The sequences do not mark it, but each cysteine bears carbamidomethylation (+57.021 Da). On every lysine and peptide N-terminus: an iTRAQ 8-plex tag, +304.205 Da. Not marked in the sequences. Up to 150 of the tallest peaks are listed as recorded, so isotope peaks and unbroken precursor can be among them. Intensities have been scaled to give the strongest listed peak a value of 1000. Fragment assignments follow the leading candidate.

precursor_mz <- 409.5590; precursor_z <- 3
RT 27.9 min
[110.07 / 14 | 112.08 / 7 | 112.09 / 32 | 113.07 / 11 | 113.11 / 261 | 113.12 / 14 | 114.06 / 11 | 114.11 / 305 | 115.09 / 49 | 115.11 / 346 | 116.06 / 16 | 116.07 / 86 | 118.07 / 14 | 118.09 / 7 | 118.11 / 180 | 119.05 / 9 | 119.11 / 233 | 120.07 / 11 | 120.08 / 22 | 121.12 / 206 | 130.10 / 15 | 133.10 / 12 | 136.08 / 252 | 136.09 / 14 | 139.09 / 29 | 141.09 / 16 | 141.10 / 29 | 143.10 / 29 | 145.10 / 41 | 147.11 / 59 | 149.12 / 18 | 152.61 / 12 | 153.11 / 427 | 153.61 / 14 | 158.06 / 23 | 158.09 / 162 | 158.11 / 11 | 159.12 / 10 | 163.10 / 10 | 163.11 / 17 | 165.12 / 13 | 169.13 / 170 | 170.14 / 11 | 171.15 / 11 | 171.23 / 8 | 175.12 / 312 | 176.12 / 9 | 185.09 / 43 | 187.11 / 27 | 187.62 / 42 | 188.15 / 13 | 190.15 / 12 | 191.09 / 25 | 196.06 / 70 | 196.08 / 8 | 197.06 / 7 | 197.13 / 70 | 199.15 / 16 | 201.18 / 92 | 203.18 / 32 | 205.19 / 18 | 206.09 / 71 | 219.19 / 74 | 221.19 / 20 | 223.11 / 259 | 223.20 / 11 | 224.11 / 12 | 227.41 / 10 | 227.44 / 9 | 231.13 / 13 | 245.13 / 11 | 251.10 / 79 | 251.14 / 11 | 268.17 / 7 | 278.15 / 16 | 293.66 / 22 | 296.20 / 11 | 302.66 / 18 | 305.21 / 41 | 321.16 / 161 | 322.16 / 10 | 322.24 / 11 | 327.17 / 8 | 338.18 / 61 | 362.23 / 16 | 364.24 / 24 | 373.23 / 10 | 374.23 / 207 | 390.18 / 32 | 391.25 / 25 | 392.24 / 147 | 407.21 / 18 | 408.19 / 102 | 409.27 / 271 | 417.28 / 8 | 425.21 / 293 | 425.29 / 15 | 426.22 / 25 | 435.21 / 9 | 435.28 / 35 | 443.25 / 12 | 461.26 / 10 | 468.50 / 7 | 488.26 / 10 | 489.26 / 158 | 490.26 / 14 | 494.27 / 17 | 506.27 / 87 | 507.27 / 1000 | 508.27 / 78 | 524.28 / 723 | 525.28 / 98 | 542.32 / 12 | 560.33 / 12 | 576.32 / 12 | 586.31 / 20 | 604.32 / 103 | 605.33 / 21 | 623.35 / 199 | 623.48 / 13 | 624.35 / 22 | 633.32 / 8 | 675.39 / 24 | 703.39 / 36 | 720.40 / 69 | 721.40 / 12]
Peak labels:
y1 175.12
y2 338.18
y3 425.21
y4 524.28
y5 623.35
y6 720.40
b1 392.24
b2 507.27
b3 604.32
b4 703.39
y1-NH3 158.09
y2-NH3 321.16
y3-H2O 407.21
y4-H2O 506.27
b2-H2O 489.26
b3-H2O 586.31
a1 364.24
a3 576.32
a4 675.39
internal PV-CO 169.13
internal VV-CO 171.15
internal VS 187.11
internal PV 197.13
internal VV 199.15
internal SY-CO 223.11
internal SY 251.10
internal PVV 296.20
immonium R-NH3 112.09
immonium Y 136.08
whole tag 305.21
reporter ion 113.11
reporter ion 113.12
reporter ion 114.11
reporter ion 115.11
reporter ion 118.11
reporter ion 119.11
reporter ion 121.12
internal PV-CO isotope 170.14
y1 isotope 176.12
internal SY-CO isotope 224.11
y2-NH3 isotope 322.16
y3 isotope 426.22
b2-H2O isotope 490.26
b2 isotope 508.27
y4 isotope 525.28
b3 isotope 605.33
y6 isotope 721.40
Best candidate: SDPVVSYR - almost certain
Modified residues: only the fixed ones
Error: -4.7 ppm
Bond coverage: 7 of 7
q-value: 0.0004
Protein match: Elongation factor 2 (EEF2, A0A452EIR1)
Organism: Capra hircus

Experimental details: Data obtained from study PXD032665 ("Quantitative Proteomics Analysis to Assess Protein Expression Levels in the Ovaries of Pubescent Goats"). Sample origin: Capra hircus. Conditions of this sample: strain: Anhui white goat; material: ovary; itraq mix: prepubertal and pubertal ovaries. For digestion, trypsin was used. The mass spectrometer was Q Exactive HF.